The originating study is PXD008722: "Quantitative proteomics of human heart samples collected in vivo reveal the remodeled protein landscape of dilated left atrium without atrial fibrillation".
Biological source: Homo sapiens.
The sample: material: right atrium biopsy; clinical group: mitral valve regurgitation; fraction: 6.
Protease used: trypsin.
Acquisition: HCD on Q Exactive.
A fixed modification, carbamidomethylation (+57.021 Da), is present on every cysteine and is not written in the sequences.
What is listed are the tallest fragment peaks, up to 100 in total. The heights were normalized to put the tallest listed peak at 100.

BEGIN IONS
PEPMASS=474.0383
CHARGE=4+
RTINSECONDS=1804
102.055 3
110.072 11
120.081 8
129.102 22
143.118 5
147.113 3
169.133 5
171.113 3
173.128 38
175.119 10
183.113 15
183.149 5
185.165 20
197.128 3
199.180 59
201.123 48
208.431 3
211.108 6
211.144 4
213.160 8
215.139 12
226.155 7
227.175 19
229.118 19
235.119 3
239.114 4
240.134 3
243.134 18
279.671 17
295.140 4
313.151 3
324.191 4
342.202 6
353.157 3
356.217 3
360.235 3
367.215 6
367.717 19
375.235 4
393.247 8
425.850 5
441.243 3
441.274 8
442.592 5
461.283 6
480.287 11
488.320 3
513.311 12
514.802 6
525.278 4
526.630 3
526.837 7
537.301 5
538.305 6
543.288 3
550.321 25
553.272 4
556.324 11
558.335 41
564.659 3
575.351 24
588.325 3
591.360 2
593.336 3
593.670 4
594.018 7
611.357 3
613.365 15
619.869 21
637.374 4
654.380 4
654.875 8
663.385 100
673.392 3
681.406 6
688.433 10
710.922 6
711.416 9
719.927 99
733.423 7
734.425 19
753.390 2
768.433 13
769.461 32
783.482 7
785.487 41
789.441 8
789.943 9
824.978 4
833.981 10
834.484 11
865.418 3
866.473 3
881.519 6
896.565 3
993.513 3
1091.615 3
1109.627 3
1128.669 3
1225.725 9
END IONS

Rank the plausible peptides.
LLEVLSGERLPKPTKGR, 99%

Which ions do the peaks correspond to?
y1 175.12, y3 360.24, y4 461.28, y5 558.34, y5(2+) 279.67, y7 783.48, y8 896.57, y9(2+) 526.84, y10(2+) 591.36, y11(2+) 619.87, y12(2+) 663.39, y12(3+) 442.59, y13(2+) 719.93, y13(3+) 480.29, y14(2+) 769.46, y14(3+) 513.31, y15(2+) 833.98, y15(3+) 556.32, y16(3+) 594.02, b2 227.18, b3 356.22, y11-NH3(2+) 611.36, y12-H2O(2+) 654.38, y12-NH3(2+) 654.88, y13-H2O(2+) 710.92, y13-NH3(2+) 711.42, y15-H2O(2+) 824.98, y16-H2O(2+) 881.52, a2 199.18, internal-LP-CO 183.15, internal-VL-CO 185.17, internal-EV-H2O 211.11, internal-LP 211.14, internal-VL 213.16, internal-LE-CO 215.14, internal-PK 226.16, internal-EV 229.12, internal-LE 243.13, internal-LEV-H2O 324.19, internal-LEV 342.20, Imm-E 102.06, y15(2+) 13C 834.48
Probable co-eluting peptide: LSINTHPSQKPLSITVR, 4+, precursor 473.53. Ions: b2 201.12, y3 375.24, y4 488.32, y5 575.35, y6 688.43, y7 785.49, y10 1128.67, y11 1225.73